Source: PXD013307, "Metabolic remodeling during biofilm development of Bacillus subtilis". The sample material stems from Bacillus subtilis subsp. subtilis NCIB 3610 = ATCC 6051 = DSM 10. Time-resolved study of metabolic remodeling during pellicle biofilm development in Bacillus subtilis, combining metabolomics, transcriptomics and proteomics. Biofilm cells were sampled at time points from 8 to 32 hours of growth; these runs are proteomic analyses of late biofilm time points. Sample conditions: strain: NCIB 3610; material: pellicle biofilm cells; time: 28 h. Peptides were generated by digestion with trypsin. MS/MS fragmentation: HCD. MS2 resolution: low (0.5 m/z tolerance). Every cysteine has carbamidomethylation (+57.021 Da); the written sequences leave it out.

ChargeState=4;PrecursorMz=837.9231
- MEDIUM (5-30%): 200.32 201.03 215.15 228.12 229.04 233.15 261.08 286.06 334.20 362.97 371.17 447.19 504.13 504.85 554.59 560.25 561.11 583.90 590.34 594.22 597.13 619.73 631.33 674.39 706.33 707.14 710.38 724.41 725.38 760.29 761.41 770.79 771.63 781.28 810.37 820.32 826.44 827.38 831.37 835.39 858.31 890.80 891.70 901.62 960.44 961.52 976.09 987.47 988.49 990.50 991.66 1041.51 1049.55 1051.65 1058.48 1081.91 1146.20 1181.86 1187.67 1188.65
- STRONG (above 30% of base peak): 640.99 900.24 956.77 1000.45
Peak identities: y5 (724.41); y5++ (362.97); y10++ (590.34); y11++ (640.99); y14++ (835.39); y15++ (900.24); y16++ (956.77); y17++ (1000.45); y18++ (1081.91); y19++ (1146.20); y20++ (1181.86); y25+++ (976.09); b2 (228.12); b6 (674.39); b9 (987.47); b10 (1058.48); b11 (1187.67); y4-NH3 (560.25); y8-NH3 (990.50); b17-H2O++ (960.44); y5-H2O or y12++ (706.33); y21+++ or b15-H2O++ (831.37); b10-NH3 or y27+++ (1041.51); y5 iso1 (725.38); b11 iso1 (1188.65)
Possible sequences:
1. NIPVHILAEAEYSIEEEMTATPADFFVRR: 99%
Formula: C150H230N38O47S; Precursor error: +4.1 ppm; Intensity explained: 58%; From protein: Aerobic glycerol-3-phosphate dehydrogenase (glpD, P18158); Residues: 474-502; Observed mass: 3347.663 Da; Order not fixed by the main ion series: N1-I2, P3-V4, H5-I6, L7-E9, E16-M18, A20-D24, F25-R29